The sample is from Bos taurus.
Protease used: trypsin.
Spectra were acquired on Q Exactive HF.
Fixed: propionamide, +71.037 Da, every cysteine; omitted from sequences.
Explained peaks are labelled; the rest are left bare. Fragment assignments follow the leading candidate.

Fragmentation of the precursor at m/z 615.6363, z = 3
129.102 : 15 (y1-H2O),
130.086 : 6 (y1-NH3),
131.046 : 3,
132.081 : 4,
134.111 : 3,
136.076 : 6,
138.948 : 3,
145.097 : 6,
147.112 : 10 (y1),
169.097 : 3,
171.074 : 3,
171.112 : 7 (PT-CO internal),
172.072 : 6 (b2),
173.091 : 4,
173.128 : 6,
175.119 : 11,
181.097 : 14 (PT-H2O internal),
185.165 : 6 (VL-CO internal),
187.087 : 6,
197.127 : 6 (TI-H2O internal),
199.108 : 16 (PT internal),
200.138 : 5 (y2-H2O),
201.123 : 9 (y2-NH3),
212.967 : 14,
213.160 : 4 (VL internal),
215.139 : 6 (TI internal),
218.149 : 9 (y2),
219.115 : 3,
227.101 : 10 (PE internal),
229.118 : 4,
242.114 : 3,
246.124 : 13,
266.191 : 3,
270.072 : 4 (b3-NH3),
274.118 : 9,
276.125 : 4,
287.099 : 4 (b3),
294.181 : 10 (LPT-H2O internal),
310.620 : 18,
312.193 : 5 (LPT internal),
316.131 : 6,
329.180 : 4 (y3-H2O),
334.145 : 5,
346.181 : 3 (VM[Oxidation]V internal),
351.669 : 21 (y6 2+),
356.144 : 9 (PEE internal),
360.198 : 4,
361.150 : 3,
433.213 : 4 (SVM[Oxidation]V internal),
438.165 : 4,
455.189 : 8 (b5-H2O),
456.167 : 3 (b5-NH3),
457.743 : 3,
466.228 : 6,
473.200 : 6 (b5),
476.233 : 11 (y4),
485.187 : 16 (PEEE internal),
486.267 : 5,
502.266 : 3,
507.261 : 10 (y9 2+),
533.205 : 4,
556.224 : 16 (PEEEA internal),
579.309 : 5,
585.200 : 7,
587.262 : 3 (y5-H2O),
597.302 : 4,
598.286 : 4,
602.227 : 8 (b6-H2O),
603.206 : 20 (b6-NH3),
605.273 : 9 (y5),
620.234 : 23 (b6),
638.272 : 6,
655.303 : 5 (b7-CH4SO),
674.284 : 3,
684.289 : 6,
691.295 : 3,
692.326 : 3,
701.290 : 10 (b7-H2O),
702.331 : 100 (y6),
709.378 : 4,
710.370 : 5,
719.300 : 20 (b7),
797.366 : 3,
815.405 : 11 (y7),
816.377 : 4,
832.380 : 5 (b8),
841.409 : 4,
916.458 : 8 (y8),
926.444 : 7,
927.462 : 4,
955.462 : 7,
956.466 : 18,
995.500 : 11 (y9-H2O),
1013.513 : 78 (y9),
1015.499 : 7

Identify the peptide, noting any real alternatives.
{"NGDSVM[Oxidation]VLPTIPEEEAK": 0.99}

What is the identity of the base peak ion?
The ion at m/z 702.331 is y6, corresponding to the last 6 residues (PEEEAK), charge 1+.

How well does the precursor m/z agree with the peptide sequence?
We calculate m/z 615.6364, so the error is -0.1 ppm.

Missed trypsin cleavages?
Missed cleavages: none.

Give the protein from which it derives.
Peroxiredoxin-6 (PRDX6, O77834), residues 183 to 199.